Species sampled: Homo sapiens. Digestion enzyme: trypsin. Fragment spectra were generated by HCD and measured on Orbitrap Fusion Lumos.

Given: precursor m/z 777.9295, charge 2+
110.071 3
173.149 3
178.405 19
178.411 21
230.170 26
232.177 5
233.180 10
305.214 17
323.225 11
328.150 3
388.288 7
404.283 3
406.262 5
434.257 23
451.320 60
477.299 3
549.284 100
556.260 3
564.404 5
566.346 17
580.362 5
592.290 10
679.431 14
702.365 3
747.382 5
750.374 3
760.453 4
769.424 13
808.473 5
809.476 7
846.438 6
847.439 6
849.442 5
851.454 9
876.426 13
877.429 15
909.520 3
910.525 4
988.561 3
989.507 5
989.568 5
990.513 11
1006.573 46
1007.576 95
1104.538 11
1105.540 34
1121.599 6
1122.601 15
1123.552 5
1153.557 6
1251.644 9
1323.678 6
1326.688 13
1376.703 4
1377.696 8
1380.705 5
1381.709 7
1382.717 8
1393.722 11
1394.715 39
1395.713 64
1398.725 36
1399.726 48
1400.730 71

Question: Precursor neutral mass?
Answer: Applying (m/z − 1.00728) × 2 yields 1553.844 Da.

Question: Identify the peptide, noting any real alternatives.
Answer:
- [TMTpro]-EDPTELDK[TMTpro]	99%

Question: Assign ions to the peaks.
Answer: y1 451.320 | y2 566.346 | y3 679.431 | y4 808.473 | y5 909.520 | y6 1006.573 | y7 1121.599 | b1 434.257 | b2 549.284 | b4 747.382 | b5 876.426 | b6 989.507 | b7 1104.538 | y6-H2O 988.561 | a1 406.262 | int(PTE) 328.150 | int(PTELD) 556.260 | tag ion 305.214 | b5 iso1 877.429

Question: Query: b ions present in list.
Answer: b1, b2, b4, b5, b6 and b7.

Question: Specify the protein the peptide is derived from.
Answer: G patch domain-containing protein 2 (GPATCH2, Q9NW75), residues 308 to 315.

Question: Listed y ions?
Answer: y1, y2, y3, y4, y5, y6 and y7.